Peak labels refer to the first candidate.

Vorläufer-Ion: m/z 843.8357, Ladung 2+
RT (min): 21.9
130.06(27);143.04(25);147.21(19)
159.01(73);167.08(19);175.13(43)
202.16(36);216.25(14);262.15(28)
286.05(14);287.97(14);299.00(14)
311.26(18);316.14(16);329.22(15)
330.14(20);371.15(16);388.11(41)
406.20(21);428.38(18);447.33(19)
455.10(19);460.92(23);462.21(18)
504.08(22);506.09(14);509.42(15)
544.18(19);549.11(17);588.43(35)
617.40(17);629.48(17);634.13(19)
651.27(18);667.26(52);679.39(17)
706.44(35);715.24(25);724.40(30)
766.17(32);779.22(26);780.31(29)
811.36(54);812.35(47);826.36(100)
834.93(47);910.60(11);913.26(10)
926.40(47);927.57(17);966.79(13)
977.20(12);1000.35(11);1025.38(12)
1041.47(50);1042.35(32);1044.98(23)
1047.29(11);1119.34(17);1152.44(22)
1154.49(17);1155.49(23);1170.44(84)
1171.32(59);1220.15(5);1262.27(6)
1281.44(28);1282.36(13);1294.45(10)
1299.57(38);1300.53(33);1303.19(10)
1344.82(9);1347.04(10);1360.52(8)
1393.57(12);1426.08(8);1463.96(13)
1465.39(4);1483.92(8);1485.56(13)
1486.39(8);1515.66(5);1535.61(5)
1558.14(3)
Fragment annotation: W immonium = 159.01, y1 = 175.13, b2 = 202.16, b3-NH3 = 371.15, b3 = 388.11, y8 2+ = 406.20, y4 = 447.33, y6 = 667.26, y7 = 724.40, y8 = 811.36, precursor-H2O 2+ = 834.93, y9 = 926.40, y9 M+1 = 927.57, y10 = 1041.47, y10 M+1 = 1042.35, y11-H2O = 1152.44, y11 = 1170.44, y11 M+1 = 1171.32, y12 = 1299.57, y12 M+1 = 1300.53, y13 = 1485.56, y13 M+1 = 1486.39
Proposed sequence: SNWEEDDSGYGGSQR (secure)
Formula: C68H95N21O30; Error: +0.9 ppm; Explained intensity: 42%; Neutral mass: 1685.657 Da; Stretches of unproven order: S1-N2, Y10-G11, G12-Q14

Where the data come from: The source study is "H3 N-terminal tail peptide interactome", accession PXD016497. Taxon: Xenopus laevis. Recorded for this sample: material: egg extract; extract: biotinylated H3.3 N-terminal tail peptide pull-down, streptavidin beads. The proteins had been digested by trypsin. Spectra were acquired by HCD fragmentation; the instrument was Orbitrap Fusion. Fragment m/z values are accurate only to about 0.5.